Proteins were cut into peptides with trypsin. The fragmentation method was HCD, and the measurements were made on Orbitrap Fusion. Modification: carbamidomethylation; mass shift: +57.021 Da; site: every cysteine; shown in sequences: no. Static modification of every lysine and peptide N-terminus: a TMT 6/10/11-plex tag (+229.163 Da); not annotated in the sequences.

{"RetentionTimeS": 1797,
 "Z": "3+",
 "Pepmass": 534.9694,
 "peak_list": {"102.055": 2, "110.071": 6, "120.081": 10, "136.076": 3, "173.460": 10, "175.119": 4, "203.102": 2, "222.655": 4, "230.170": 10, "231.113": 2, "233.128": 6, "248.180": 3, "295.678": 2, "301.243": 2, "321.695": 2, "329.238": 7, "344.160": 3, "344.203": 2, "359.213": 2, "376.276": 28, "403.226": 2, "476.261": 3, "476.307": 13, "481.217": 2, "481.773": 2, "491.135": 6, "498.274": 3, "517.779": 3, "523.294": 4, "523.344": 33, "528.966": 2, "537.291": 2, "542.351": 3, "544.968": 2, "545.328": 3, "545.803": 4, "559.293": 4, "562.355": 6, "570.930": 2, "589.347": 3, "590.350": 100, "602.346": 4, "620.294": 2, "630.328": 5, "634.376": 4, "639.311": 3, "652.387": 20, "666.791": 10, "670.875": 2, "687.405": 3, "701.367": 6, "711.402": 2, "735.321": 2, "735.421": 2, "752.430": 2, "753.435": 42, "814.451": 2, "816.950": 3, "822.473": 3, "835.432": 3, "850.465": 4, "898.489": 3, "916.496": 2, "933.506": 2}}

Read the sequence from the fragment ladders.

Precursor neutral mass is 1601.886 Da (m/z 534.9694, charge state 3+).

In the y series, reading runs from the C-terminus and begins at water plus a proton (19.018):
y1 376.276: +357.258 = K(+229.16)
y2 523.344: +147.068 = F
y3 652.387: +129.043 = E
y4 753.435: +101.048 = T
y5 916.496: +163.061 = Y
Gap between the last y ion and the whole peptide (MH+): 686.40 = an unassigned stretch

Starting from a proton (1.007), the b series reads from the N-terminus:
b1 329.238: +328.231 = V with the terminal +229.16
b2 476.307: +147.069 = F
b3 590.350: +114.043 = N
b4 687.405: +97.055 = P
b5 850.465: +163.060 = Y

The peptide in the match is VFNPYTEFK, at 1601.886 Da by calculation.

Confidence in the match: very high
Peak annotations: 376.276 = y1 +K, 523.344 = y2 +F, 652.387 = y3 +E, 753.435 = y4 +T, 916.496 = y5 +Y, 329.238 = b1 +V, 476.307 = b2 +F, 590.350 = b3 +N, 687.405 = b4 +P, 850.465 = b5 +Y, 634.376 = y3-H2O, 735.421 = y4-H2O, 898.489 = y5-H2O, 498.274 = y6-H2O^2+, 933.506 = b6-H2O, 301.243 = a1, 562.355 = a3, 822.473 = a5, 528.966 = precursor-H2O^3+, 102.055 = imm E, 120.081 = imm F, 136.076 = imm Y, 230.170 = intact tag